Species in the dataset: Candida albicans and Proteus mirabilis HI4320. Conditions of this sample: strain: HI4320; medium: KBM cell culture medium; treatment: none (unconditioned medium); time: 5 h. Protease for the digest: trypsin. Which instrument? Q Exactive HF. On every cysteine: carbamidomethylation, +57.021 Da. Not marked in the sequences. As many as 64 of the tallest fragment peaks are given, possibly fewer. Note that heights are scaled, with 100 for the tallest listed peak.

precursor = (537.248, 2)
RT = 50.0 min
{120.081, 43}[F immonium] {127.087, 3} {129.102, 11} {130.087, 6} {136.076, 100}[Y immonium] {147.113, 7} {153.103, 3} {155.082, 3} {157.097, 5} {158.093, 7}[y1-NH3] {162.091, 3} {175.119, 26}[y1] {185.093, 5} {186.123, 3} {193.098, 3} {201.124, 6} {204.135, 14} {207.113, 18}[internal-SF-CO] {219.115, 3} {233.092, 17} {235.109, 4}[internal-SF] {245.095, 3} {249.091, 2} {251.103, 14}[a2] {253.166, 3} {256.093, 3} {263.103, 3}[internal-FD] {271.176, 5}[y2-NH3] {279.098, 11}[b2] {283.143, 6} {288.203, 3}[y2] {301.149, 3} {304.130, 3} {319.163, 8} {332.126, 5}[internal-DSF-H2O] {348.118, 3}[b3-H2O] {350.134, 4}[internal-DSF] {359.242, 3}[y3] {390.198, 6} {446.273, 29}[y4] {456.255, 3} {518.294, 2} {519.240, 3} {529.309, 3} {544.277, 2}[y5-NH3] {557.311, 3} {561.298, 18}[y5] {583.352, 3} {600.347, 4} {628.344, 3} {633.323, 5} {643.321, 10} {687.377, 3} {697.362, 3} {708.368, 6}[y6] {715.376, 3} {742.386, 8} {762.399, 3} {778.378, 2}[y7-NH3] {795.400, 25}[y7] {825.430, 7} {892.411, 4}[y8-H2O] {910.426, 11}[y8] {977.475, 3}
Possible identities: {"YDSFDSALR": 0.99}
Bonds covered: 8 of 8 | Source protein: D-2-hydroxyglutarate dehydrogenase (PMI1419, B4EX54) | Location: 292-300 | Precursor neutral mass: 1072.481 Da | Residues whose order the peaks leave open: none